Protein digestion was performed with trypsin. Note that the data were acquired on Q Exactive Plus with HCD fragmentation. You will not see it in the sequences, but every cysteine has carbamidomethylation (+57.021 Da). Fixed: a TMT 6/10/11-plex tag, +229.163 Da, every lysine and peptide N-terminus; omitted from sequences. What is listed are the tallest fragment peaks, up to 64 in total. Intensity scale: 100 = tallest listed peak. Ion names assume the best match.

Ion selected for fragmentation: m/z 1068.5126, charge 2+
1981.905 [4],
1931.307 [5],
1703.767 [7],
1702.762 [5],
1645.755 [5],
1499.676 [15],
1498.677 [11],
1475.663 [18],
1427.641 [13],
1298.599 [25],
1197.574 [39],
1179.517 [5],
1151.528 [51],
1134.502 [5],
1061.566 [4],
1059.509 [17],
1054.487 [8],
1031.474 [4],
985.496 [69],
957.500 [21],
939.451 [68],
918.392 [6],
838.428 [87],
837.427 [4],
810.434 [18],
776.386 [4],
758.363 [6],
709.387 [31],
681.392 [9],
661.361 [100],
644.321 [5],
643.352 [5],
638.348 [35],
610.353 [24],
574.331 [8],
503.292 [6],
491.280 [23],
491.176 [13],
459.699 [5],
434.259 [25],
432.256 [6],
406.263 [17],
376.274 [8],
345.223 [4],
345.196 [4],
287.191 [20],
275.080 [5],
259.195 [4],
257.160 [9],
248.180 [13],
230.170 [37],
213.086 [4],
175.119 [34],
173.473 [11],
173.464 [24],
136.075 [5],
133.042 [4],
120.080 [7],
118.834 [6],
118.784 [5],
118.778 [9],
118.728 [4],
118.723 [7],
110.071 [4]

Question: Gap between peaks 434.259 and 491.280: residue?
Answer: A residue mass of 57.021, that of glycine (G), matches the observed gap of 57.021.

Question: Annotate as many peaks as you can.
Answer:
175.119	y1
345.223	y3
432.256	y4
503.292	y5
574.331	y6
661.361	y7
776.386	y8
939.451	y9
1054.487	y10
1151.528	y11
1298.599	y12
1427.641	y13
1498.677	y14
1645.755	y15
1702.762	y16
287.191	b1
434.259	b2
491.280	b3
638.348	b4
709.387	b5
838.428	b6
985.496	b7
1197.574	b9
1475.663	b11
257.160	y2-NH3
643.352	y7-H2O
1134.502	y11-NH3
259.195	a1
406.263	a2
610.353	a4
681.392	a5
810.434	a6
957.500	a7
1059.509	p-H2O^2
213.086	int PD
491.176	int PDYD
120.080	F immonium
136.075	Y immonium
230.170	intact tag
1499.676	y14 isotope
1703.767	y16 isotope

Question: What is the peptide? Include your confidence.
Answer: {"GFGFAEFPDYDSAASAVR": "almost certain, 99%"}